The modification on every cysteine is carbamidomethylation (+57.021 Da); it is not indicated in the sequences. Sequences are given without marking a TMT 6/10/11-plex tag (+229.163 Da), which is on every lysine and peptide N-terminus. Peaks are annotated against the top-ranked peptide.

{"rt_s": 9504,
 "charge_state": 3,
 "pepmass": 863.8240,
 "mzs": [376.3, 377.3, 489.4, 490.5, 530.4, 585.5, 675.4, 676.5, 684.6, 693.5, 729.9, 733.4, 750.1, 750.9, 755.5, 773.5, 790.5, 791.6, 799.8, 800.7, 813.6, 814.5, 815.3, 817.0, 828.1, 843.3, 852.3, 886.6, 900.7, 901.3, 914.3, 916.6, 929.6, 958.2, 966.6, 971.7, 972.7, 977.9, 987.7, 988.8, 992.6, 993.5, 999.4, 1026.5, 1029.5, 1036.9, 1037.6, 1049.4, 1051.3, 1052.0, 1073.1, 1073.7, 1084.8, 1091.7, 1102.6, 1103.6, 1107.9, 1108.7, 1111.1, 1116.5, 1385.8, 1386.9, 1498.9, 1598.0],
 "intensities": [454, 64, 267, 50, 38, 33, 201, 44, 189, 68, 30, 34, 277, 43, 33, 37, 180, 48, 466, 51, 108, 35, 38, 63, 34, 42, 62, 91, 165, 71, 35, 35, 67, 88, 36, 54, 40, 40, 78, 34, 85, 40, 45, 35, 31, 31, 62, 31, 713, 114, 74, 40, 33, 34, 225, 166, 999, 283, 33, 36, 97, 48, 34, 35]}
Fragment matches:
m/z 376.3: y1 +K
m/z 489.4: y2 +L
m/z 675.4: y3 +W
m/z 790.5: y4 +D
m/z 992.6: y6 +MA
m/z 1091.7: y7 +V
m/z 585.5: b3 +ELL
m/z 886.6: b6 +STI
m/z 987.7: b7 +T
m/z 1102.6: b8 +D
m/z 1385.8: b11 +PSV
m/z 693.5: b11(2+)
m/z 1498.9: b12 +I
m/z 750.1: b12(2+)
m/z 1598.0: b13 +V
m/z 799.8: b13(2+)
m/z 900.7: b15(2+) +MA
m/z 958.2: b16(2+) +D
m/z 1051.3: b17(2+) +W
m/z 1107.9: b18(2+) +L
m/z 755.5: b5-18
m/z 684.6: b11-18(2+)
m/z 377.3: y1 13C
m/z 490.5: y2 13C
m/z 676.5: y3 13C
m/z 791.6: y4 13C
m/z 988.8: b7 13C
m/z 993.5: y6 13C
m/z 1103.6: b8 13C
m/z 1386.9: b11 13C
Likeliest peptide: ELLSTITDPSVIVMADWLK (0.99)
Chemical formula: C113[13C]8H199N23[15N]2O34S | Mass error: -1.5 ppm | Share of listed intensity explained: 74% | Cleavages seen: 11 of 18 | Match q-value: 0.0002 | Protein match: Oxysterol-binding protein-related protein 8 (OSBPL8, Q9BZF1) | Protein's organism: Homo sapiens | Stretches of unproven order: E1-L3, S4-I6, P9-V11, M14-A15

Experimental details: The sample material stems from Homo sapiens. The peptides result from digestion with trypsin. The instrument in this experiment was Orbitrap Fusion Lumos; ions were fragmented by CID. Fragment masses are of low resolution, good to about 0.5 m/z.